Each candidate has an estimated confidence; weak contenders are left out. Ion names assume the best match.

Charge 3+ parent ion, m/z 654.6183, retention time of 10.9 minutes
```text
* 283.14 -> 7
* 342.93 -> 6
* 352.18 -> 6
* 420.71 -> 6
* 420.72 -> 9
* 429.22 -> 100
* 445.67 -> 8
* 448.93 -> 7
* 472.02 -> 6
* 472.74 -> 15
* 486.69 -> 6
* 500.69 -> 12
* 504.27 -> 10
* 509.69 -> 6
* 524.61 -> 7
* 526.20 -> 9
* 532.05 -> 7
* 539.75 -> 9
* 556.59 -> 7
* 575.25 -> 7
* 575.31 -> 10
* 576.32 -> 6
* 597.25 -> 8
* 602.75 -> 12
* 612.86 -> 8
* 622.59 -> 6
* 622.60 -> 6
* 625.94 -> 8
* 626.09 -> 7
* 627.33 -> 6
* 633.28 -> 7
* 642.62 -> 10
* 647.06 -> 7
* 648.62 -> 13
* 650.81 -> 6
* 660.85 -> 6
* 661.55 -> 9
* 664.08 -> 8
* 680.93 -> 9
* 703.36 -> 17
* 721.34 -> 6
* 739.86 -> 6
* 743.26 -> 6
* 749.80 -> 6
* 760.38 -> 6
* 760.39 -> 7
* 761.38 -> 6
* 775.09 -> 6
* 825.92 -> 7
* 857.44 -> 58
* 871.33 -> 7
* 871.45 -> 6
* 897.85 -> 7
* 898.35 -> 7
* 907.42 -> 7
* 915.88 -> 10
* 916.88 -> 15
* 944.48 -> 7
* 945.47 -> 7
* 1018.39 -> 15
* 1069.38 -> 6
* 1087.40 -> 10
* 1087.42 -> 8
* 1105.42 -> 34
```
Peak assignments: y4 at 504.27 | y5 +A at 575.31 | y6 +Q at 703.36 | y6++ at 352.18 | y7 +G at 760.38 | y8 +P at 857.44 | y8++ at 429.22 | y9 +S at 944.48 | y9++ at 472.74 | b8 at 1018.39 | b8++ at 509.69 | b9 +S at 1105.42 | b16++ at 915.88 | y8-NH3++ at 420.71 | b7-H2O at 871.33 | b8-H2O++ at 500.69 | b9-H2O at 1087.40 | precursor-H2O+++ at 648.62 | int. PGQ at 283.14
Call: EKEEDEEESPGQAKDEL (prob. 0.90)
Mods: none | Calculated monoisotopic mass: 1960.8385 Da | Bonds covered: 7 of 16 | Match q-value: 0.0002 | Source protein: Calreticulin (Calr, P14211) | Location: 400-416 | Protein's organism: Mus musculus | Order taken from the database: E1-E8, K14-E16

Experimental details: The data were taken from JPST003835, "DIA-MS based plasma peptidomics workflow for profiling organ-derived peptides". The sample was prepared from Mus musculus. There was no protease digestion in this experiment. MS/MS acquired on timsTOF HT.